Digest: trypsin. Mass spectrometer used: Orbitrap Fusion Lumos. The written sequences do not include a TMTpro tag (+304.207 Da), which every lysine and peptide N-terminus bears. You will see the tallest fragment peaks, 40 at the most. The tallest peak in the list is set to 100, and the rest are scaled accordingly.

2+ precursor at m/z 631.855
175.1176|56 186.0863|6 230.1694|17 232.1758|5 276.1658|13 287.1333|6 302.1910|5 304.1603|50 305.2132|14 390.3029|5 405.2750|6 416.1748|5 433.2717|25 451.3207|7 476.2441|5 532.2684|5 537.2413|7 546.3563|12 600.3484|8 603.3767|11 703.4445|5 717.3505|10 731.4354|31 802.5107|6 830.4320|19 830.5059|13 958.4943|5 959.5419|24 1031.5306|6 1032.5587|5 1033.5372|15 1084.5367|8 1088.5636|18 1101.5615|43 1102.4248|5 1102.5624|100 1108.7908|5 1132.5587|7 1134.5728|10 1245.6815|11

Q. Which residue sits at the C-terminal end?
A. R = arginine.

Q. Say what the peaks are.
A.
175.12	y1 +R
304.16	y2 +E
532.27	y4 +VE
717.35	y6 +GQ
830.43	y7 +L
433.27	b1 +Q
546.36	b2 +L
603.38	b3 +G
731.44	b4 +Q
830.51	b5 +V
959.54	b6 +E
287.13	y2-NH3
416.17	y3-NH3
405.28	a1
703.44	a4
802.51	a5
186.09	int. GQ
305.21	whole tag

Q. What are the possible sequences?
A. QLGQVEER (very strong, 99%)

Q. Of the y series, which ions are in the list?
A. y1, y2, y4, y6 and y7.

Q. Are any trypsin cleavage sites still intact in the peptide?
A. No, none.